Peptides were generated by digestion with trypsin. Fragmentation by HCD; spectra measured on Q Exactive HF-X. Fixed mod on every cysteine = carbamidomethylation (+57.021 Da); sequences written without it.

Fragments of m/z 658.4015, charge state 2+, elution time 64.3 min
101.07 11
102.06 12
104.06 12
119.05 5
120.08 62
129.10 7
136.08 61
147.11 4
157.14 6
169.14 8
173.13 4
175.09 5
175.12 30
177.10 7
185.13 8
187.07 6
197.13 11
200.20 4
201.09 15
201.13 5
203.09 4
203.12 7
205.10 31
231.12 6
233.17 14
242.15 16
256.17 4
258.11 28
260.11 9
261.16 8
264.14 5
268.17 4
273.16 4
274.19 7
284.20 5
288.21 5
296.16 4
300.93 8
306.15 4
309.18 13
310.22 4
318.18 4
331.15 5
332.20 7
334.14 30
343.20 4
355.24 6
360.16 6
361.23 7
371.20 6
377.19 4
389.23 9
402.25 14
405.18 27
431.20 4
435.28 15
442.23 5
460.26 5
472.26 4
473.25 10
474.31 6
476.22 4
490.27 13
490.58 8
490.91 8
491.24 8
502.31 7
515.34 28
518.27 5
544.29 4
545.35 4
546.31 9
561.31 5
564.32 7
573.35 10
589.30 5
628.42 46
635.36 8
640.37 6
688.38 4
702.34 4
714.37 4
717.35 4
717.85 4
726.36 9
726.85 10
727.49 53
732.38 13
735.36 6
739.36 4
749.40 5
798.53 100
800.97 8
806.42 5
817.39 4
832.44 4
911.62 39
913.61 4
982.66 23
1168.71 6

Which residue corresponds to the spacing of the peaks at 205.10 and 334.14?
Delta = 129.04; match: glutamate (E) (residue mass 129.04).

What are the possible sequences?
FGEALAVLLQVR (prob. 0.99)

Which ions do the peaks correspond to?
y1+ +R at 175.12 | y2+ +V at 274.19 | y3+ +Q at 402.25 | y4+ +L at 515.34 | y5+ +L at 628.42 | y6+ +V at 727.49 | y7+ +A at 798.53 | y8+ +L at 911.62 | y9+ +A at 982.66 | y11+ +GE at 1168.71 | b2+ +FG at 205.10 | b3+ +E at 334.14 | b4+ +A at 405.18 | b5+ +L at 518.27 | b6+ +A at 589.30 | b7+ +V at 688.38 | a2+ at 177.10 | a3+ at 306.15 | a4+ at 377.19 | a5+ at 490.27 | a6+ at 561.31 | int. AL-CO at 157.14 | int. AL at 185.13 | int. GE at 187.07 | int. EA at 201.09 | int. LQ at 242.15 | int. ALA at 256.17 | int. GEA at 258.11 | int. LAV at 284.20 | int. LLQ at 355.24 | int. GEAL at 371.20 | imm Q at 101.07 | imm E at 102.06 | imm F at 120.08

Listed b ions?
b2, b3, b4, b5, b6 and b7.

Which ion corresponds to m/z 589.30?
Ion: b6+. m/z: 589.30. Corresponds to the first 6 residues (FGEALA), charge 1+.

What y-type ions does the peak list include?
y1, y2, y3, y4, y5, y6, y7, y8, y9 and y11.